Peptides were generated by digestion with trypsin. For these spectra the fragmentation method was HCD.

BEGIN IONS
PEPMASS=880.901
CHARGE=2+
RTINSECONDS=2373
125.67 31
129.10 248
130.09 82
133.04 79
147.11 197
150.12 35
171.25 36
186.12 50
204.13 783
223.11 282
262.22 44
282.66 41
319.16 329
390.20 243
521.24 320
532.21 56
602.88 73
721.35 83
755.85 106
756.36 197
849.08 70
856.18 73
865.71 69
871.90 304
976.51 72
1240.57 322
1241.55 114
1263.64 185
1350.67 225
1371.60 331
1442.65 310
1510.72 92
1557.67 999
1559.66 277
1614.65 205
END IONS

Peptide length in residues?
Length: 16 residues.

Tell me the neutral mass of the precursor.
1759.787 Da, i.e. (m/z − 1.00728) × 2.

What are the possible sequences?
* SYC[Carbamidomethyl]SGTERVSLMADGK (99%)

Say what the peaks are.
y_1-H2O 129.10
y_1-NH3 130.09
Imm-C(cam) 133.04
y_1 147.11
y_2-H2O 186.12
y_2 204.13
a_2 223.11
y_3 319.16
y_4 390.20
y_5 521.24
y_7 721.35
y_14++ 755.85
parent-H2O++ 871.90
b_11 1240.57
y_12 1263.64
y_13 1350.67
b_12 1371.60
b_13 1442.65
y_14 1510.72
b_14 1557.67

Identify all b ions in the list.
b11, b12, b13 and b14.

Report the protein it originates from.
E3 ubiquitin-protein ligase ZFP91 (ZFP91, Q96JP5), residues 518 to 533.

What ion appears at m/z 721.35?
The signal at m/z 721.35 corresponds to y_7, namely the last 7 residues (SLMADGK), charge 1+.

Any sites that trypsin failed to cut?
Missed cleavage count: 1; located after R8.